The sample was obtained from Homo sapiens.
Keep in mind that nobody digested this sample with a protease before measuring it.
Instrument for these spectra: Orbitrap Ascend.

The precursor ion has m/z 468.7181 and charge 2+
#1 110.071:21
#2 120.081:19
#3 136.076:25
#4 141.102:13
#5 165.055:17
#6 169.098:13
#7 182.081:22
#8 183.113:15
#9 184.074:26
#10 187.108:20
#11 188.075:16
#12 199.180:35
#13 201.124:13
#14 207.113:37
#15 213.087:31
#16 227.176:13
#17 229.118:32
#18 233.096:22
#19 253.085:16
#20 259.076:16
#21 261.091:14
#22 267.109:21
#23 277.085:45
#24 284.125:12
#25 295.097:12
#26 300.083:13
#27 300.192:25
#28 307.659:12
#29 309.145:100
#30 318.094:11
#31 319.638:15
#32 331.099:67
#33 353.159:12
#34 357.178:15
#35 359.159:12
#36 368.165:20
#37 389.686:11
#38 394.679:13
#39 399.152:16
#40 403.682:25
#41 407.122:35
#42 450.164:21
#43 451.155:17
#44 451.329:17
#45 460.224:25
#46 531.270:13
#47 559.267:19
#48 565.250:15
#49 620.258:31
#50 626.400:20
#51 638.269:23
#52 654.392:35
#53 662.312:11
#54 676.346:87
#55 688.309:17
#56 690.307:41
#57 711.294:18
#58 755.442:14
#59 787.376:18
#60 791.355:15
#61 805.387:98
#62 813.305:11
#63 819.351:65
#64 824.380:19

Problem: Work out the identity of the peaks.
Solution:
y(6)	676.35
y(7) +E	805.39
b(2) +ME	261.09
b(5) +ARA	559.27
b(6) +M	690.31
b(7) +E	819.35
y(2)-H2O	229.12
y(7)-H2O	787.38
a(2)	233.10
a(5)	531.27
a(6)	662.31
a(7)	791.36

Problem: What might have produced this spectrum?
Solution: MEARAMEV - very strong

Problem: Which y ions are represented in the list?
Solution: y6 and y7.

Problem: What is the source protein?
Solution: Cleavage stimulation factor subunit 2 (CSTF2, P33240), residues 450 to 457.